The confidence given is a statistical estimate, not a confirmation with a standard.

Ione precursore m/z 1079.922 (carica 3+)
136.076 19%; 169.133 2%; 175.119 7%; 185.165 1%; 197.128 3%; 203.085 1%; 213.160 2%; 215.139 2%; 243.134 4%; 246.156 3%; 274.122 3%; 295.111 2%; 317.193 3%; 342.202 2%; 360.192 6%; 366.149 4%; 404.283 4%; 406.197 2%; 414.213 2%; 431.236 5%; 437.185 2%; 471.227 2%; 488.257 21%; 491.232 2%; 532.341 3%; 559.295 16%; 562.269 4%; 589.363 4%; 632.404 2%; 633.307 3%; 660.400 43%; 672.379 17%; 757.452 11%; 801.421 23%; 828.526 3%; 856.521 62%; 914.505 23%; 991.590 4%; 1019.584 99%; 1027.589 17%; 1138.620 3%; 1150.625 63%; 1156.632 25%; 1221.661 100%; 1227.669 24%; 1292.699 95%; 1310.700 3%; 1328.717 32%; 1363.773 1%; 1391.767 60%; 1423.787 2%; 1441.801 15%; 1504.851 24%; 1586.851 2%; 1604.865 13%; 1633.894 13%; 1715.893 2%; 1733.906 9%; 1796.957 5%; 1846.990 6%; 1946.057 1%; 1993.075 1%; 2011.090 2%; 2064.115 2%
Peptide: [TMTpro]-VGAGAPVYMAAVLEYLTAEILELAGNAAR
Estimated confidence: 0.99
Share of listed intensity explained: 100%; Cleavages seen: 27 of 28; Precursor neutral mass: 3236.744 Da
Annotation: y1 175.12 | y2 246.16 | y3 317.19 | y4 431.24 | y5 488.26 | y6 559.30 | y7 672.38 | y8 801.42 | y9 914.51 | y10 1027.59 | y11 1156.63 | y12 1227.67 | y13 1328.72 | y14 1441.80 | y15 1604.87 | y16 1733.91 | y17 1846.99 | y18 1946.06 | b1 404.28 | b3 532.34 | b4 589.36 | b5 660.40 | b6 757.45 | b7 856.52 | b8 1019.58 | b9 1150.63 | b10 1221.66 | b11 1292.70 | b12 1391.77 | b13 1504.85 | b14 1633.89 | b15 1796.96 | b17 2011.09 | y4-17 414.21 | y5-17 471.23 | y11-18 1138.62 | y13-18 1310.70 | y14-18 1423.79 | y15-18 1586.85 | y16-18 1715.89 | b17-18 1993.08 | b18-18 2064.12 | a5 632.40 | a7 828.53 | a8 991.59 | a12 1363.77 | int. PV-28 169.13 | int. VL-28 185.17 | int. PV 197.13 | int. MA 203.09 | int. VL 213.16 | int. LT 215.14 | int. LE 243.13 | int. MAA 274.12 | int. YM 295.11 | int. VLE 342.20 | int. PVY 360.19 | int. YMA 366.15 | int. LEY 406.20 | int. YMAA 437.19 | int. PVYM 491.23 | int. PVYMA 562.27 | int. PVYMAA 633.31 | immonium Y 136.08

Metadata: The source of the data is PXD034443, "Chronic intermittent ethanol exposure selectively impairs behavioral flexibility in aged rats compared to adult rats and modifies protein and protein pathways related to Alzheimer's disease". Organism(s): Rattus norvegicus. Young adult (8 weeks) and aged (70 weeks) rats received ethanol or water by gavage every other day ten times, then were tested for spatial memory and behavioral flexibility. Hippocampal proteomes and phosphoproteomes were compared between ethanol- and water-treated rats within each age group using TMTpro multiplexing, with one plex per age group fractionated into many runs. Recorded for this sample: material: hippocampus; time: young adult (8 weeks old at start); tmt mix: ethanol gavage and water gavage rats; fraction: 5. Enzyme: trypsin. Acquisition instrument: Q Exactive HF.